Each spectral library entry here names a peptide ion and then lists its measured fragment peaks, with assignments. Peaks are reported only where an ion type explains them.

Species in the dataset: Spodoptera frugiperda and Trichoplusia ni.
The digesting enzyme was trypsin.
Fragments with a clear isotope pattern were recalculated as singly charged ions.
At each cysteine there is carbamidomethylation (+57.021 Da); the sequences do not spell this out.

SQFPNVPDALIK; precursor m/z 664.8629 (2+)
1) 120.081 <31.9> (immonium F)
2) 129.103 <4.3> (y1-H2O)
3) 147.113 <5.3> (y1)
4) 199.072 <4.8> (b2-NH3)
5) 212.103 <8.4> (int. PN)
6) 213.087 <1.6> (int. PD)
7) 216.098 <65.6> (b2)
8) 260.197 <4.4> (y2)
9) 284.124 <3.7> (int. PDA)
10) 311.172 <6.1> (int. PNV)
11) 363.167 <8.0> (b3)
12) 373.283 <1.4> (y3)
13) 397.210 <7.1> (int. PDAL)
14) 444.320 <6.9> (y4)
15) 458.242 <2.1> (int. FPNV)
16) 510.297 <6.2> (int. PDALI)
17) 557.323 <7.2> (y10^2+)
18) 594.287 <1.9> (int. PNVPDA)
19) 656.398 <38.0> (y6)
20) 755.468 <7.7> (y7)
21) 869.514 <10.7> (y8)
22) 966.563 <100.0> (y9)
23) 1113.633 <20.8> (y10)
Posterior probability: 99%

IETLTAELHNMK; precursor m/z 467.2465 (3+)
1) 129.102 <3.2> (y1-H2O)
2) 130.086 <1.7> (y1-NH3)
3) 145.097 <5.1> (int. TA-CO)
4) 147.113 <5.4> (y1)
5) 173.093 <5.4> (int. TA)
6) 201.087 <1.3> (int. AE)
7) 203.102 <3.6> (int. ET-CO)
8) 213.087 <7.9> (int. ET-H2O)
9) 215.139 <49.7> (a2)
10) 231.098 <4.5> (int. ET)
11) 243.134 <19.9> (b2)
12) 252.109 <4.7> (int. HN)
13) 278.153 <3.4> (y2)
14) 302.134 <4.1> (int. TAE)
15) 316.186 <2.7> (a3)
16) 326.171 <6.0> (b3-H2O)
17) 344.183 <3.0> (b3)
18) 375.171 <2.7> (y3-NH3)
19) 380.195 <1.2> (int. ELH)
20) 392.195 <12.3> (y3)
21) 415.220 <1.2> (int. LTAE)
22) 451.228 <1.5> (int. AELH)
23) 463.232 <3.2> (y8-H2O^2+)
24) 512.230 <1.6> (y4-NH3)
25) 528.781 <4.7> (y9^2+)
26) 529.255 <21.6> (y4)
27) 570.298 <1.5> (y10-H2O^2+)
28) 642.339 <19.3> (y5)
29) 771.382 <24.4> (y6)
30) 842.420 <45.3> (y7)
31) 925.451 <3.1> (y8-H2O)
32) 926.441 <5.8> (y8-NH3)
33) 943.466 <100.0> (y8)
34) 1056.549 <9.9> (y9)
35) 1157.601 <3.3> (y10)
36) 1268.632 <6.4> (y11-H2O)
Posterior probability: 99%